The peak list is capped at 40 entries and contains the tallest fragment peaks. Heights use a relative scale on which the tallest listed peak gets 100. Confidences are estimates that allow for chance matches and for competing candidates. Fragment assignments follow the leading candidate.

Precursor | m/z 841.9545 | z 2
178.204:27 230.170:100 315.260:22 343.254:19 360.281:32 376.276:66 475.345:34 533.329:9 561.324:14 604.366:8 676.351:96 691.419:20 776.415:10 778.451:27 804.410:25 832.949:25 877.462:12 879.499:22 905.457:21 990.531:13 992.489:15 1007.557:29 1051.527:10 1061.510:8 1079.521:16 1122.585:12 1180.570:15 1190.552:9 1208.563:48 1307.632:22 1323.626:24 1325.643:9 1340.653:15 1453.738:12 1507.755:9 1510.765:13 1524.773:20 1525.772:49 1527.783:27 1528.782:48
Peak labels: {"376.276": "y1", "475.345": "y2", "691.419": "y4", "778.451": "y5", "879.499": "y6", "1007.557": "y7", "1122.585": "y8", "1340.653": "y9", "343.254": "b1", "561.324": "b2", "676.351": "b3", "804.410": "b4", "905.457": "b5", "992.489": "b6", "1079.521": "b7", "1208.563": "b8", "1307.632": "b9", "990.531": "y7-NH3", "1323.626": "y9-NH3", "1061.510": "b7-H2O", "1190.552": "b8-H2O", "315.260": "a1", "533.329": "a2", "776.415": "a4", "877.462": "a5", "1051.527": "a7", "1180.570": "a8", "832.949": "precursor-H2O^2+", "230.170": "whole tag"}
Assignment: [+229.1629]-LW[+31.9898]DQTSSEVK[+229.1629] - probable, 90%
PTMs: a TMT 6/10/11-plex tag on the N-terminus, dioxidation on W2 and a TMT 6/10/11-plex tag on K10
Molecular formula: C68[13C]8H121N15[15N]2O25
Theoretical neutral mass: 1681.8929 Da
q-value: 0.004
Protein's organism: Mus musculus
Residues whose order the peaks leave open: none

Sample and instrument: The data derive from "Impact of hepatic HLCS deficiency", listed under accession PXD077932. Material from Mus musculus was analysed. Conditions of this sample: run type: fraction series; material: liver; genotype: Hlcs floxed; time: 24 h fasted; tmt mix: eGFP-injected control and iCre-injected Hlcs liver knockout; fraction: 6. The digest was prepared with trypsin. The peptide ions were fragmented by HCD; the mass spectrometer was Orbitrap Fusion Lumos.